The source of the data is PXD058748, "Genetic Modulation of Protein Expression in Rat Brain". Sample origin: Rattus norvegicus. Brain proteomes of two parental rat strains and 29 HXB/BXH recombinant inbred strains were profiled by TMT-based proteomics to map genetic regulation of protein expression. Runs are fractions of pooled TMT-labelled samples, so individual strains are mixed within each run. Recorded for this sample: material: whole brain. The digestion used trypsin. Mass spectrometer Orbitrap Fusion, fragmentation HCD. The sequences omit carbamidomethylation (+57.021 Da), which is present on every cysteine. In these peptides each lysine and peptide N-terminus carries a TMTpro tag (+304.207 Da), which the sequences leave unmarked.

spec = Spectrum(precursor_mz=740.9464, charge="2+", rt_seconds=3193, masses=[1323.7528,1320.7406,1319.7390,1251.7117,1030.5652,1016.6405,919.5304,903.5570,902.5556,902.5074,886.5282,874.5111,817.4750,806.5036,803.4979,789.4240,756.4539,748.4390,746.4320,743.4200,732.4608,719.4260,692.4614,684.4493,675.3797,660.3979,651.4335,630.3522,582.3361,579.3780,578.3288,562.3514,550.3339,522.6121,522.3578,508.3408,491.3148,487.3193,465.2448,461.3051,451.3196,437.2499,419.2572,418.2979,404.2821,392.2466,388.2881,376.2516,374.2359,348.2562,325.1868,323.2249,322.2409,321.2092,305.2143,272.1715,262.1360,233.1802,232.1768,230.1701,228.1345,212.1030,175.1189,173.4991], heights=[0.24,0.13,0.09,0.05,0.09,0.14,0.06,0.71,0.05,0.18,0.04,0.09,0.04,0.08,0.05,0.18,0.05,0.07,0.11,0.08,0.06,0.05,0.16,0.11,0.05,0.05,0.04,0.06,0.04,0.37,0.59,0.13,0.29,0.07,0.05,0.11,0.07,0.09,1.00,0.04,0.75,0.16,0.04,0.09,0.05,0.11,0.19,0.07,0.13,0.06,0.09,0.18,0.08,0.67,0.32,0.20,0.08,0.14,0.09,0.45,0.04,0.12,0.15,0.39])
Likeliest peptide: CLPNLQK
Confidence in the match: 99%
Molecular formula: C53[13C]14H115N13[15N]4O17S
Monoisotopic mass: 1479.8729 Da
Precursor error: +3.6 ppm
Share of listed intensity explained: 53%
Bonds covered: 6 of 6
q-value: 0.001
Protein: Leucine-rich repeat transmembrane neuronal protein 4 (Lrrtm4, B4F7C5)
Protein positions: 275-281
Stretches of unproven order: none
Peak annotations: {"212.1030": "internal PN", "228.1345": "internal NL", "305.2143": "tag ion", "325.1868": "internal LPN", "437.2499": "a(1)", "451.3196": "y(1)", "465.2448": "b(1)", "550.3339": "a(2)", "562.3514": "y(2)-17", "578.3288": "b(2)", "579.3780": "y(2)", "675.3797": "b(3)", "692.4614": "y(3)", "789.4240": "b(4)", "806.5036": "y(4)", "874.5111": "a(5)", "886.5282": "y(5)-17", "902.5074": "b(5)", "903.5570": "y(5)", "1016.6405": "y(6)", "1030.5652": "b(6)"}